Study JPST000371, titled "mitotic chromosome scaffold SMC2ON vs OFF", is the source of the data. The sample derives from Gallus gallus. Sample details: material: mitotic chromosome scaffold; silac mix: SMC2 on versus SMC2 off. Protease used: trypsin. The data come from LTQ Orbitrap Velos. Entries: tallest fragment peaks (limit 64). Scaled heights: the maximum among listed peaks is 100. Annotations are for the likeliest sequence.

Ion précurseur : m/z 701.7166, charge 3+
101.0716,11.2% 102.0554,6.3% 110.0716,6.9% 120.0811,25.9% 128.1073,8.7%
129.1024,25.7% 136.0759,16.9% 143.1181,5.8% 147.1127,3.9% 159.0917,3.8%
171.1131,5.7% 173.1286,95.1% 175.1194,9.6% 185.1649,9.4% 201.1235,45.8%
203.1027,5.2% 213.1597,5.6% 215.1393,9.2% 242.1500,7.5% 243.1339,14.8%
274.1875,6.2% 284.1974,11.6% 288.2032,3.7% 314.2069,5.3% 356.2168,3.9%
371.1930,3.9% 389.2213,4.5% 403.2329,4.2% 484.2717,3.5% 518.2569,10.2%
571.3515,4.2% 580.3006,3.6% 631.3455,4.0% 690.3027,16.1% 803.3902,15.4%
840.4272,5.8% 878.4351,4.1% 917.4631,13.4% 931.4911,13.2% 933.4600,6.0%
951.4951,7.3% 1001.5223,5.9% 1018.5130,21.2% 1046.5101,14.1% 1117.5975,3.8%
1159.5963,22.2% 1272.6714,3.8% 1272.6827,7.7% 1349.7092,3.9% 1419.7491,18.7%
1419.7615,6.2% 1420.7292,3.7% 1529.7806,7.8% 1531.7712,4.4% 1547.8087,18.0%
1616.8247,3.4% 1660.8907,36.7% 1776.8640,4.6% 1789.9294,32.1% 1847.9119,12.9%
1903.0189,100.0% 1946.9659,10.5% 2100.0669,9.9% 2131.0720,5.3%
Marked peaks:
101.0716: Q immonium
102.0554: E immonium
120.0811: F immonium
143.1181: internal-LG-CO
171.1131: internal-LG
173.1286: a2
175.1194: y1
185.1649: internal-VL-CO
201.1235: b2
213.1597: internal-VL
215.1393: internal-LE-CO
242.1500: internal-LQ
243.1339: internal-LE
274.1875: y2
314.2069: b3
356.2168: internal-LEL
371.1930: internal-ELQ
389.2213: internal-LQF
403.2329: y3
518.2569: y4
580.3006: y10++
690.3027: y6
803.3902: y7
931.4911: y8
1046.5101: y9
1159.5963: y10
1272.6827: y11
1419.7491: y12
1547.8087: y13
1660.8907: y14
1789.9294: y15
1903.0189: y16
Call: TVLELQFILDKLGDDEVR
Certainty: 99%
Not ruled out: n/a
Modified residues: none | Chemical formula: C94H155N23O31 | Monoisotopic mass: 2102.1259 Da | Mass error: +1.0 ppm | Explained intensity: 71% | Cleavages seen: 15 of 17 | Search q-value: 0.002 | Measured neutral mass: 2102.128 Da